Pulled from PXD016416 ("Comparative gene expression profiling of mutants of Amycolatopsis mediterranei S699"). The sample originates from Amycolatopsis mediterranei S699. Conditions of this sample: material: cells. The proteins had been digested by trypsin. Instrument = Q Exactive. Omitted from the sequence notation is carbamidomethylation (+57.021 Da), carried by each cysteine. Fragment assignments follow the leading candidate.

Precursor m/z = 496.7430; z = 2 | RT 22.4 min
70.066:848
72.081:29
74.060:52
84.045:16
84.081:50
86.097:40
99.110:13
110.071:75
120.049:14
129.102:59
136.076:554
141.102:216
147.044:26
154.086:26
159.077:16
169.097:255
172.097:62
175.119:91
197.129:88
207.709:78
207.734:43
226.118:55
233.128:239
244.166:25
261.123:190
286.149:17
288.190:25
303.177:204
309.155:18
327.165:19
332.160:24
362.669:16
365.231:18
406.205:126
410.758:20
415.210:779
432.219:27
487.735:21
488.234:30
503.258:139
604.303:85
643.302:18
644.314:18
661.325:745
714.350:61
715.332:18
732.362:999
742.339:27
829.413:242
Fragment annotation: 175.12 y1 | 303.18 y2 | 432.22 y3 | 503.26 y4 | 604.30 y5 | 661.33 y6 | 732.36 y7 | 829.41 y8 | 415.21 y8^2 | 261.12 b2 | 332.16 b3 | 286.15 y2-NH3 | 714.35 y7-H2O | 715.33 y7-NH3 | 406.21 y8-H2O^2 | 233.13 a2 | 487.74 precursor-H2O^2 | 488.23 precursor-NH3^2 | 141.10 internal PA-CO | 159.08 internal GT | 169.10 internal PA | 226.12 internal PAG | 327.17 internal PAGT | 70.07 Imm-P | 74.06 Imm-T | 84.05 Imm-E-H2O | 136.08 Imm-Y
Suggested sequence: YPAGTAEQR
Chance of being right: 99%
Next best: none found
PTMs: none | Molecular formula: C42H65N13O15 | Intensity explained: 89% | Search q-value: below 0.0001 | Protein match: N-acetyltransferase domain-containing protein (RAM_11855, A0A9R0NUJ4) | Residues: 36-44